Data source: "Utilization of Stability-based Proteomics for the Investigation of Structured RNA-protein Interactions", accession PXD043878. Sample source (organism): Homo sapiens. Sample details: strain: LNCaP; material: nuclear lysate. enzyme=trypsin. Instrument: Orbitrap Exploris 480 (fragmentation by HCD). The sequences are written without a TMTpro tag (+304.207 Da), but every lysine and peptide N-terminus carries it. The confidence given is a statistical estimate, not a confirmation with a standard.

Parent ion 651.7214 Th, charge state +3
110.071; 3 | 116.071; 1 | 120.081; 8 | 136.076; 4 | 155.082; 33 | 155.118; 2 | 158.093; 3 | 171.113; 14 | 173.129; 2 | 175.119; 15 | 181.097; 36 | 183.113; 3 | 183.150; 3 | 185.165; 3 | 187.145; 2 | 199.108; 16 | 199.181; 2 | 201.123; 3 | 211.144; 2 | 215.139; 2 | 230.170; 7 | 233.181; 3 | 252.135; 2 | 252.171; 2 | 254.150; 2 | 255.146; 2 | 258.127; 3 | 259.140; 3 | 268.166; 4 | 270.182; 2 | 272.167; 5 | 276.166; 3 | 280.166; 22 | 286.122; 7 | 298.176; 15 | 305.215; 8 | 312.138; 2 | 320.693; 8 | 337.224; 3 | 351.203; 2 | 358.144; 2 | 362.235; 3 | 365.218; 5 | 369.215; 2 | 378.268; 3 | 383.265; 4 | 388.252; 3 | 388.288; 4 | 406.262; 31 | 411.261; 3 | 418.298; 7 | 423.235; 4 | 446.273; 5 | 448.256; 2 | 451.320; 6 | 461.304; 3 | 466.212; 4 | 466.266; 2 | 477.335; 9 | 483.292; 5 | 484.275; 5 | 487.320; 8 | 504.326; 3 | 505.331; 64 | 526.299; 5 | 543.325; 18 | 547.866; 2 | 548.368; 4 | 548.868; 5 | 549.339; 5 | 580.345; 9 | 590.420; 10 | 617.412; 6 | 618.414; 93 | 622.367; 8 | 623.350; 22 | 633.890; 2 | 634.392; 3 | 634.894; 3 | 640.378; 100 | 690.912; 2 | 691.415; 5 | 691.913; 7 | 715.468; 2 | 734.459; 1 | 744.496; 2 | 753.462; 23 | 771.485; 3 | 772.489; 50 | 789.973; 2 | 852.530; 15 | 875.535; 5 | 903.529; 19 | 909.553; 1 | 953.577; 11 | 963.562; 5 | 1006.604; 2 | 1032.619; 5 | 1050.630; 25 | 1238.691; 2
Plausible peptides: {"TVIPGMPTVIPPGLTR": 0.99}
PTMs: only the fixed ones; Chemical formula: C83[13C]7H154N20[15N]2O23S; Theoretical neutral mass: 1952.1453 Da; Error: -1.5 ppm; Species: Homo sapiens; Observed mass: 1952.142 Da
Annotation: 175.119 y1 +R | 276.166 y2 +T | 446.273 y4 +GL | 543.325 y5 +P | 272.167 y5++ | 640.378 y6 +P | 320.693 y6++ | 753.462 y7 +I | 852.530 y8 +V | 953.577 y9 +T | 1050.630 y10 +P | 1238.691 y12 +GM | 406.262 b1 +T | 505.331 b2 +V | 618.414 b3 +I | 715.468 b4 +P | 772.489 b5 +G | 903.529 b6 +M | 158.093 y1-NH3 | 259.140 y2-NH3 | 526.299 y5-NH3 | 622.367 y6-H2O | 623.350 y6-NH3 | 1032.619 y10-H2O | 487.320 b2-H2O | 378.268 a1 | 477.335 a2 | 590.420 a3 | 744.496 a5 | 875.535 a6 | 155.082 int. PG | 171.113 int. GL | 173.129 int. TV-CO | 181.097 int. PT-H2O | 183.113 int. TV-H2O | 183.150 int. IP-CO | 187.145 int. LT-CO | 199.108 int. PT | 201.123 int. TV | 211.144 int. IP | 215.139 int. LT | 252.135 int. PPG | 268.166 int. IPG | 280.166 int. PTV-H2O | 286.122 int. PGM | 298.176 int. PTV | 365.218 int. IPPG | 369.215 int. PGLT | 411.261 int. PTVI | 466.266 int. PPGLT | 305.215 cleaved tag